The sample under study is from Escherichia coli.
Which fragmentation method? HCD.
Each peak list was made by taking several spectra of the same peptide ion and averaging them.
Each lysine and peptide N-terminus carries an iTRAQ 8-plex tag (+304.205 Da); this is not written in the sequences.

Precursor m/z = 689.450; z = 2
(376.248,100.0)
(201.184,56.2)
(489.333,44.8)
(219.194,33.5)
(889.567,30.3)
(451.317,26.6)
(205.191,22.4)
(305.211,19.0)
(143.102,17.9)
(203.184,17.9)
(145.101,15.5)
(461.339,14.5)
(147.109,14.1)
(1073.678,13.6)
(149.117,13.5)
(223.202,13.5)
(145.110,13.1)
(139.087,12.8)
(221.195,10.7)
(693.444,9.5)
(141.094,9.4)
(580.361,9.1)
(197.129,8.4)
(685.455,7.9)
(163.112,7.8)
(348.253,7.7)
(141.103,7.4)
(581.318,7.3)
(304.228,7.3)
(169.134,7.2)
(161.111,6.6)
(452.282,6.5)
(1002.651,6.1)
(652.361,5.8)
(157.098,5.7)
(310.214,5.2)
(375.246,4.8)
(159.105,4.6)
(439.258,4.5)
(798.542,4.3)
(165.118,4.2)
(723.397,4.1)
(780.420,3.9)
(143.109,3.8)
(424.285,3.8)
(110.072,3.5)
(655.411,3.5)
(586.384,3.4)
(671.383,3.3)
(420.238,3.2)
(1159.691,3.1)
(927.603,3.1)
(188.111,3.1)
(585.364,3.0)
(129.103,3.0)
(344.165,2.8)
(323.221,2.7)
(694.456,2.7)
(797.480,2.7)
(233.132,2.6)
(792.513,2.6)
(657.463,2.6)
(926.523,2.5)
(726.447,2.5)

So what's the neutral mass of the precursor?
1376.885 Da, which is the difference m/z − 1.00728 multiplied by 2.

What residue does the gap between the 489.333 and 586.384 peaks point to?
The residue matching the gap of 97.051 is proline (P), residue mass 97.053.

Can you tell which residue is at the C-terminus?
K, lysine.

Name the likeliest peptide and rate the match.
ALPVLEK (confidence 0.99)

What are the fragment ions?
451.317 is y1, 580.361 is y2, 693.444 is y3, 792.513 is y4, 889.567 is y5, 1002.651 is y6, 376.248 is b1, 489.333 is b2, 586.384 is b3, 685.455 is b4, 798.542 is b5, 348.253 is a1, 461.339 is a2, 657.463 is a4, 310.214 is internal LPV, 439.258 is internal PVLE, 305.211 is whole tag, 694.456 is y3+i

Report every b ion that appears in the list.
b1, b2, b3, b4 and b5.

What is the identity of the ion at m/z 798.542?
m/z 798.542 is identified as b5, representing the first 5 residues (ALPVL), charge 1+.

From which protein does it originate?
Catalase-peroxidase (katG, P13029), residues 509 to 515.